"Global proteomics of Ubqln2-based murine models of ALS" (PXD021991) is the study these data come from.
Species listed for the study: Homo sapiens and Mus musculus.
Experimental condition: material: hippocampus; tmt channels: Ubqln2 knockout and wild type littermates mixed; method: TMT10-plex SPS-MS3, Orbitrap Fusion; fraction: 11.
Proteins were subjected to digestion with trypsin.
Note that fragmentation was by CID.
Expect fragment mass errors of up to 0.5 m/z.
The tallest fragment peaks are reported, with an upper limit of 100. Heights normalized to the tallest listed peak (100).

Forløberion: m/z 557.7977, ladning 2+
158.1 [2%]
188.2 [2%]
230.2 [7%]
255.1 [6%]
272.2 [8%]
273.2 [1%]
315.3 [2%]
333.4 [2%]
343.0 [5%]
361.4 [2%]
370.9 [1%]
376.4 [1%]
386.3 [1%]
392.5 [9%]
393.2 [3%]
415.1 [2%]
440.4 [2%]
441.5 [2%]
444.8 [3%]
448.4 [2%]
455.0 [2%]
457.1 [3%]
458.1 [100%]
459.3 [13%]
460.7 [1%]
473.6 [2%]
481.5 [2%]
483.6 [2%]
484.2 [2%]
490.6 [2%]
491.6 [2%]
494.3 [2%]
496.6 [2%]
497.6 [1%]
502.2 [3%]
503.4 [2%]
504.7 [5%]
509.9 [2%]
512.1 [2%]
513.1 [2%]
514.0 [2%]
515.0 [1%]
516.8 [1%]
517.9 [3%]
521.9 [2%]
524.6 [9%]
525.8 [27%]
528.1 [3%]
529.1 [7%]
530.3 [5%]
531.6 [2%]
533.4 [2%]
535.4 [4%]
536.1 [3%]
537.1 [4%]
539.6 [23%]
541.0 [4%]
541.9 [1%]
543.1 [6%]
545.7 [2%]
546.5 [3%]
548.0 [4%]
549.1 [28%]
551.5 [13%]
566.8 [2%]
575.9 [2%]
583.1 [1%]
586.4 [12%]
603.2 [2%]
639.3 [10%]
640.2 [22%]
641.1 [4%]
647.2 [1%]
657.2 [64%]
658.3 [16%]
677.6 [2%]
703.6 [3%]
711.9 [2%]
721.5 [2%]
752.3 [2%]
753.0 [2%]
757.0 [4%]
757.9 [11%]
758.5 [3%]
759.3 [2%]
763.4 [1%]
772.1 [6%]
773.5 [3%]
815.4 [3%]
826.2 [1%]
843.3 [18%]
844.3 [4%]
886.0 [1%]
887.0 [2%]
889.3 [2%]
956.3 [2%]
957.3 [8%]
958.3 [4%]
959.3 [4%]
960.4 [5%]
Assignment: [+229.1629]-IDQPC[+57.0215]PR
Match confidence: fair, 75%
Neutral mass: 1113.581 Da
Peak annotations: 255.1 (y2-NH3), 272.2 (y2), 343.0 (b1), 458.1 (b2), 459.3 (b2 isotope), 529.1 (y4), 586.4 (b3), 639.3 (y5-H2O), 640.2 (y5-NH3), 641.1 (y5-NH3 isotope), 657.2 (y5), 658.3 (y5 isotope), 772.1 (y6), 843.3 (b5), 844.3 (b5 isotope)